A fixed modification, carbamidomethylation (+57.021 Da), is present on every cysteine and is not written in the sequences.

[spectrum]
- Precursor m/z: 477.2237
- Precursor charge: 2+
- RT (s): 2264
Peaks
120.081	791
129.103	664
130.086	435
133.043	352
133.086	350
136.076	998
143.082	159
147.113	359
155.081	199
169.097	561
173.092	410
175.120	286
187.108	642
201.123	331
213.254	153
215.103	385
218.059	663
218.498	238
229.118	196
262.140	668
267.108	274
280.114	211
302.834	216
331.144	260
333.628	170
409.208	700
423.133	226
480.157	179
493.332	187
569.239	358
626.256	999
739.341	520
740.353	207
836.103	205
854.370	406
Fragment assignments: 120.081: imm F | 129.103: y1-H2O | 130.086: y1-NH3 | 133.043: imm C(cam) | 147.113: y1 | 187.108: a2 | 201.123: internal DI-CO | 215.103: b2 | 218.059: internal GC | 229.118: internal DI | 262.140: y2 | 331.144: internal IGC | 409.208: y3 | 423.133: internal CFD | 480.157: internal GCFD | 569.239: y4 | 626.256: y5 | 739.341: y6 | 854.370: y7
Leading candidate: VDIGCFDK
Estimated confidence: high
Alternatives: none close
Modified residues: only the fixed ones; Molecular formula: C41H64N10O14S; Precursor mass error: +0.4 ppm; Explained intensity: 65%; Bond coverage: 7 of 7; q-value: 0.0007; Neutral mass: 952.433 Da; Residues whose order the peaks leave open: none

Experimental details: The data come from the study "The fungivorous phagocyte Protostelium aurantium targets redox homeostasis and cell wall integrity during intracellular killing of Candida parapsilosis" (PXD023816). The study's record names Lodderomyces parapsilosis and Planoprotostelium fungivorum. Sample details: material: amoeba trophozoite cytoplasmic granules; medium: 2 mM phosphate buffer with Candida parapsilosis as food; extract: 2% acetic acid extract of membrane pellet, 10 kDa concentrated. Peptides were generated by digestion with trypsin. For these measurements the instrument was Q Exactive HF.